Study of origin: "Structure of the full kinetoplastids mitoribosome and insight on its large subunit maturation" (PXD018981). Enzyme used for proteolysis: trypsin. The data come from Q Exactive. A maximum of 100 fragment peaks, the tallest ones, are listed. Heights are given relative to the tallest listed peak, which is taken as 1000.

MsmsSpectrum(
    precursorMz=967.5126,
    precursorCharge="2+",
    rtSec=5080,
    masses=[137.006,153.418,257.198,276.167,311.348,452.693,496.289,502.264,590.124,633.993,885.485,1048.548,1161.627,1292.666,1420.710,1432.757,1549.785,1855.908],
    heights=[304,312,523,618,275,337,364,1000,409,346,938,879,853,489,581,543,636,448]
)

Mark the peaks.
502.264 y4, 885.485 y8, 1048.548 y9, 1161.627 y10, 1549.785 y13, 276.167 y2, 1420.710 y12, 1432.757 b12, 257.198 b2, 1292.666 y11, 496.289 b4-H2O

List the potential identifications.
KKQEQMLYGVNIPETR
Probability: 0.99

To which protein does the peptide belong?
Uncharacterized protein (LtaPh_2005600, A0A640KEI6, Leishmania tarentolae), residues 113 to 128.

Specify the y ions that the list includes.
y2, y4, y8, y9, y10, y11, y12 and y13.

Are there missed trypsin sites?
The chain stayed uncut after K1 and K2, which makes 2.

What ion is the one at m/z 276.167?
m/z 276.167 is identified as y2, representing the last 2 residues (TR), charge 1+.